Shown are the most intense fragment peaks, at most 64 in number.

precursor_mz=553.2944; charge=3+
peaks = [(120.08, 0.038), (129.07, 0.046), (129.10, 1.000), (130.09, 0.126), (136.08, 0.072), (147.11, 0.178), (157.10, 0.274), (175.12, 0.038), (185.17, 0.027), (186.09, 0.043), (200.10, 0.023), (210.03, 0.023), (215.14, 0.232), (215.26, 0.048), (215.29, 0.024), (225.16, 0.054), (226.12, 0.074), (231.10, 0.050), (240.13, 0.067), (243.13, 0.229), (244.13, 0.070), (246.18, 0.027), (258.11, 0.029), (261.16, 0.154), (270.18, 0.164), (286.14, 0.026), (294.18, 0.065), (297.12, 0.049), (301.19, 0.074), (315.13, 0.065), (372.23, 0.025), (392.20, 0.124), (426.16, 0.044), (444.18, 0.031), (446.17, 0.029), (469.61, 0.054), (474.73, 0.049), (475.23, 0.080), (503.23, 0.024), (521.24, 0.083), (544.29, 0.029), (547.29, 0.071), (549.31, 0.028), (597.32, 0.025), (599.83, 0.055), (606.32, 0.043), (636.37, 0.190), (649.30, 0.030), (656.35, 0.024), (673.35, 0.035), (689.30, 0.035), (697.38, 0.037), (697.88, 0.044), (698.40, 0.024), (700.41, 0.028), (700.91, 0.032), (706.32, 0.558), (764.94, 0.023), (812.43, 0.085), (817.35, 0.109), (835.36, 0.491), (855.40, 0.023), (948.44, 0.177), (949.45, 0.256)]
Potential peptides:
* QALM[+15.9949]TTVSRPANAPGK	90%
PTMs: oxidation on M4
Formula: C69H120N22O23S
Mass error: -0.2 ppm
Explained intensity: 25%
Bond coverage: 7 of 15
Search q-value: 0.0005
Species: Ectocarpus siliculosus
Measured neutral mass: 1656.861 Da
Order not shown by the fragments: Q1-A2, T6-N12, P14-G15
Fragment assignments: y1-H2O 129.10; y1-NH3 130.09; y1 147.11; b2 200.10; y3 301.19; y4 372.23; precursor-H2O+++ 547.29; y11++ 549.31; y12++ 599.83; y13++ 673.35
Apparently also in the isolation window: GVIEGQEMNK [z=2] - b2 157.10; y2 261.16; b3 270.18; y3 392.20; y4 521.24; y5 649.30; y6 706.32; y7 835.36; y8 948.44

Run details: Biological source: Ectocarpus siliculosus. The sample: strain: Ec32; material: histones from isolated nuclei; extract: acid-extracted histones, SDS-PAGE gel band, protease digest. Digestion was done with trypsin. The instrument in this experiment was Q Exactive HF-X; ions were fragmented by HCD.